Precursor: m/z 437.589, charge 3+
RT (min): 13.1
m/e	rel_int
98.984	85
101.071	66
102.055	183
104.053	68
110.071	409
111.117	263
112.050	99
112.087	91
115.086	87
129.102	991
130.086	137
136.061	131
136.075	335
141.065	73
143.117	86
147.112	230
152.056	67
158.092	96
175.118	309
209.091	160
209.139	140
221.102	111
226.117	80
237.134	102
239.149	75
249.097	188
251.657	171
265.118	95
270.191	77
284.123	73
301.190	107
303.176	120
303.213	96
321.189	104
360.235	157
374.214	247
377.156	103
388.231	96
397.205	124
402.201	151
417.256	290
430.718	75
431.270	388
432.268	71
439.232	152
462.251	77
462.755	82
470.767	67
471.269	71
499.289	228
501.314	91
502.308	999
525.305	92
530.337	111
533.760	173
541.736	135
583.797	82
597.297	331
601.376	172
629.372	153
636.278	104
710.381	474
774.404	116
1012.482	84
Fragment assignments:
- 147.112: y1
- 303.213: y2
- 360.235: y3
- 431.270: y4
- 502.308: y5
- 251.657: y5++
- 601.376: y6
- 301.190: y6++
- 499.289: y10++
- 597.297: b6
- 710.381: b7
- 129.102: y1-H2O
- 130.086: y1-NH3
- 158.092: a2
- 284.123: internal PAD
- 397.205: internal PADL
- 112.087: imm. R-NH3
Call: NAKPADLVAAGRK
Assignment confidence: secure, 99%
Not ruled out: none found
Modified residues: none
Formula: C56H99N19O17
Calculated monoisotopic mass: 1309.7466 Da
Share of listed intensity explained: 44%
Bond coverage: 8 of 12
Organism: Caulobacter vibrioides

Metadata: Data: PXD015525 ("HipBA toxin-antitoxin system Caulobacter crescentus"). Sample species: Caulobacter vibrioides NA1000. Recorded for this sample: strain: NA1000; material: cells; genotype: wild type; time: exponential phase; medium: PYE; extract: SCX fraction, IMAC phosphopeptide enrichment. Proteins were cut into peptides with trypsin. The peptide ions were fragmented by HCD; the mass spectrometer was Q Exactive.